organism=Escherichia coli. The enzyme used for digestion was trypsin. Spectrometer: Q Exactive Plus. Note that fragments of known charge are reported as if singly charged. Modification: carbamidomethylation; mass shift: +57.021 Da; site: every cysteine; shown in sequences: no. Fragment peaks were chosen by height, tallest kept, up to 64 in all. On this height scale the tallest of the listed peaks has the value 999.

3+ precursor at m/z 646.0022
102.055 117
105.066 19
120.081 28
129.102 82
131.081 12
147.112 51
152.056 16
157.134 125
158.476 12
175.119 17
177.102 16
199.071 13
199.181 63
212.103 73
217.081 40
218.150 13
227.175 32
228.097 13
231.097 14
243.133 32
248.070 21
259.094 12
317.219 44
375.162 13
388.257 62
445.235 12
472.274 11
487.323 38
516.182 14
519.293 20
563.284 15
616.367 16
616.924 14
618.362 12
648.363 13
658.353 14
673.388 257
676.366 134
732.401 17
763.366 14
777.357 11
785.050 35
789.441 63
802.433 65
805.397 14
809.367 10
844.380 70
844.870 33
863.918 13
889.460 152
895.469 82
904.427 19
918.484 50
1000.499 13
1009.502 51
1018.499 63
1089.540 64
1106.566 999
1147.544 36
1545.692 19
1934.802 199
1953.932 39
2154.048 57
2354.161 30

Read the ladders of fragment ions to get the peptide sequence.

In neutral form, the 3+ precursor at m/z 646.0022 has a mass of 1934.985 Da.

The y series goes from the C-terminus, and its starting value is water plus a proton (19.018):
y1 147.112: +128.094 = K
y3 317.219: +170.107 = maybe A + V, or G + L/I; order not shown
y4 388.257: +71.038 = A
y5 487.323: +99.066 = V
y6 616.367: +129.044 = E
y7 673.388: +57.021 = G
y8 802.433: +129.045 = E
y9 889.460: +87.027 = S
y10 1018.499: +129.039 = E
y11 1147.544: +129.045 = E
Intact peptide (MH+) less the final y ion: 788.45 = residues left unassigned

b ions, from the N-terminus, starting at a proton (1.007):
b? 563.284: +562.277 = residues left unassigned
b? 676.366: +113.082 = L/I
b? 789.441: +113.075 = L/I
b? 918.484: +129.043 = E

Reading, N- to C-terminus: {562.277}LLEESEGEVA{170.107}K (unresolved stretches are given as masses). Any L could be I.

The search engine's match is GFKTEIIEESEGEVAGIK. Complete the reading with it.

GFKTE accounts for the 562.277 gap (calc. 562.275).
GI accounts for the 170.107 gap (calc. 170.106).
Whole peptide: calculated 1934.984 Da, measured 1934.985.

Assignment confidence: near certain, 99%
Ion assignments: 102.055: immonium E; 120.081: immonium F; 129.102: y1-H2O; 147.112: y1; 177.102: a2; 317.219: y3; 388.257: y4; 445.235: y9^2; 472.274: internal-KTEI; 487.323: y5; 563.284: b5; 616.367: y6; 658.353: b6-H2O; 673.388: y7; 676.366: b6; 789.441: b7; 802.433: y8; 889.460: y9; 918.484: b8; 1000.499: y10-H2O; 1018.499: y10; 1147.544: y11